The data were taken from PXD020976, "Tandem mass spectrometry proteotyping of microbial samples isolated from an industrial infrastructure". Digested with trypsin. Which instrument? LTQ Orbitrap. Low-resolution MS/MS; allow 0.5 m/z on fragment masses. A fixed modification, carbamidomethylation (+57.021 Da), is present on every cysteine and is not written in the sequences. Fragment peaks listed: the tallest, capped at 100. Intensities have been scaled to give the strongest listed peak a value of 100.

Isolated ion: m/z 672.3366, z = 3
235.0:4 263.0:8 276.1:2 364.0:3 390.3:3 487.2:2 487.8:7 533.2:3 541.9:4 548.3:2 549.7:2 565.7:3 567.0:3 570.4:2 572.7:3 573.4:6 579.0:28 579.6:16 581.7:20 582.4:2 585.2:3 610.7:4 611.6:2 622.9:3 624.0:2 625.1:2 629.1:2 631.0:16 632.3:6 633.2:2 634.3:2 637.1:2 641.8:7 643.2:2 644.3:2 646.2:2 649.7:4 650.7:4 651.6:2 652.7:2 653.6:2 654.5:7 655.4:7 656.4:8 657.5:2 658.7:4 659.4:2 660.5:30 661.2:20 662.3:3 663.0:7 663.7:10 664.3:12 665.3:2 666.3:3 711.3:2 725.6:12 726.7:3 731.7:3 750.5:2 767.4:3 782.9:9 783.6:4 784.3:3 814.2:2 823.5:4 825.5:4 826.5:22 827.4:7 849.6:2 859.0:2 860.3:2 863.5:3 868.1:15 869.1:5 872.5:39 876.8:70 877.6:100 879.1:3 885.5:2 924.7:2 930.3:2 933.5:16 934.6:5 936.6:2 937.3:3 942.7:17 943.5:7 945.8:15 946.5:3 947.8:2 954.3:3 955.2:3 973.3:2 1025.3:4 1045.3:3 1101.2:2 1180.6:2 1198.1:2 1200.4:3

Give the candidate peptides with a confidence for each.
MMTSDTQQGSVVGTFAVKK
Chance of being right: 99%

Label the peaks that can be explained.
263.0 = b(2); 364.0 = b(3); 725.6 = y(14)++; 782.9 = y(15)++; 826.5 = y(16)++; 849.6 = y(8); 868.1 = y(17)-H2O++; 876.8 = y(17)++; 933.5 = y(18)-H2O++; 942.7 = y(18)++

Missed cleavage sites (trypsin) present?
1 altogether: after K18.

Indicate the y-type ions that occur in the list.
y8, y14, y15, y16, y17 and y18.

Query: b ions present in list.
b2 and b3.